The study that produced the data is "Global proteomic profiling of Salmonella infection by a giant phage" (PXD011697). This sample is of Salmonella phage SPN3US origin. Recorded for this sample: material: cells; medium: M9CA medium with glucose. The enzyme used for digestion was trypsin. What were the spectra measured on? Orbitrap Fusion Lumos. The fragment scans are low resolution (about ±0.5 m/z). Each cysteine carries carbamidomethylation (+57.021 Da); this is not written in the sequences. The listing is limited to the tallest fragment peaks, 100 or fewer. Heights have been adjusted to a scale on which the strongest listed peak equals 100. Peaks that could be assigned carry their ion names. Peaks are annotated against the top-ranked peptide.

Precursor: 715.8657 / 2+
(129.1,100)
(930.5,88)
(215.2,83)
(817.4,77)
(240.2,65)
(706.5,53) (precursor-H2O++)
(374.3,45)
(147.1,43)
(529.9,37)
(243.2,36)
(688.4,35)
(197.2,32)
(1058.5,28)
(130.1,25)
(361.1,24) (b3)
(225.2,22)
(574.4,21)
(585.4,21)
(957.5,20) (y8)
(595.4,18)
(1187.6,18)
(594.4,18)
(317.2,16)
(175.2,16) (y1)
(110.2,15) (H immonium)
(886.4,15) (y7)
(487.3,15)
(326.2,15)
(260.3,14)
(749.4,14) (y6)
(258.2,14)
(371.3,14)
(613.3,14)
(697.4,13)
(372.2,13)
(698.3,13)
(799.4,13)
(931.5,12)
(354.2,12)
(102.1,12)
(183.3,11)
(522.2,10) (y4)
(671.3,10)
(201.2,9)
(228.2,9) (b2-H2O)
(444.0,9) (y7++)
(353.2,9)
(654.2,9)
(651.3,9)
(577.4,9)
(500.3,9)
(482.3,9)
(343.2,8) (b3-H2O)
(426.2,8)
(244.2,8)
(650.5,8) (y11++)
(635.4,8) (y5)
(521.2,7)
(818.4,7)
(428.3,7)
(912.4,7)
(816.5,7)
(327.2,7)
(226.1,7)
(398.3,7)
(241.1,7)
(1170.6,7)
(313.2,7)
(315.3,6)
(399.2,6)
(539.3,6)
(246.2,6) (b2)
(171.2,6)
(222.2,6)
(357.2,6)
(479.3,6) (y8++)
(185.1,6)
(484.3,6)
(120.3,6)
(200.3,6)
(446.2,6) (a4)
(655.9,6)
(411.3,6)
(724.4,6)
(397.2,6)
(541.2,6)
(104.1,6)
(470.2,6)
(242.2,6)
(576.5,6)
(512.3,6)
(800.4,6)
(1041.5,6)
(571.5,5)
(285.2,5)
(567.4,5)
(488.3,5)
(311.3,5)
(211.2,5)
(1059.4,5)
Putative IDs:
- MNDIAHNLAYIR	90%
Theoretical neutral mass: 1429.7136 Da; Mass error: +2.3 ppm; Matched intensity: 14%; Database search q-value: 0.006; Measured neutral mass: 1429.717 Da; Stretches of unproven order: A9-I11